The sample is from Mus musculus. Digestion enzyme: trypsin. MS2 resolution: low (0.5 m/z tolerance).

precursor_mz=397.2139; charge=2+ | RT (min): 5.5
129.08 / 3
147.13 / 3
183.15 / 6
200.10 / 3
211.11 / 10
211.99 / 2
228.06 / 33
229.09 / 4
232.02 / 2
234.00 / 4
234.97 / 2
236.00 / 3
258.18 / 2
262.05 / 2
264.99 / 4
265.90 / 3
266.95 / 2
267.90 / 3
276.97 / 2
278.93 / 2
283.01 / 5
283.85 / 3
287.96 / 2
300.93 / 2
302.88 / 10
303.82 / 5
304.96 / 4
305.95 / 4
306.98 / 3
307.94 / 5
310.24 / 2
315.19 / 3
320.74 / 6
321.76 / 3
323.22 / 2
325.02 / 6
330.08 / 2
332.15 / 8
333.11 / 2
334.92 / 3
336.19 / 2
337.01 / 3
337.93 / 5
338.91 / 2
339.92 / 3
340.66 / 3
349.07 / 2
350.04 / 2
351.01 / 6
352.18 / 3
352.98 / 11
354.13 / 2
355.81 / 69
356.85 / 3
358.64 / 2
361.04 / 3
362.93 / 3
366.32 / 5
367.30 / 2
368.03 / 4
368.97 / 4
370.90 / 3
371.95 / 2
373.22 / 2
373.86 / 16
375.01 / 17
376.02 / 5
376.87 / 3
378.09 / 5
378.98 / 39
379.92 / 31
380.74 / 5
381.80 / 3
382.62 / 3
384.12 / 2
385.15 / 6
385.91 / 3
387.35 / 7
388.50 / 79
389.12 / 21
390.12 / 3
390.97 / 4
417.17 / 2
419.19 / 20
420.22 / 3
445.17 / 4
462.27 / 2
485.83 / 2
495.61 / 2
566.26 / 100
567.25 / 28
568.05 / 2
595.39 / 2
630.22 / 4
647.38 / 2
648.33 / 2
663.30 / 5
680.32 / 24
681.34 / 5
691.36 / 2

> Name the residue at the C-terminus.
Lysine (K)

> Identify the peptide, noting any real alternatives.
LNFSGQK
Probability: 0.95

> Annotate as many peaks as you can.
129.08 y1-H2O
147.13 y1
200.10 a2
211.11 b2-NH3
228.06 b2
332.15 y3
375.01 b3
376.02 b3 iso1
388.50 parent-H2O 2+
389.12 parent-NH3 2+
419.19 y4
420.22 y4 iso1
445.17 b4-NH3
566.26 y5
567.25 y5 iso1
630.22 b6-NH3
663.30 y6-NH3
680.32 y6
681.34 y6 iso1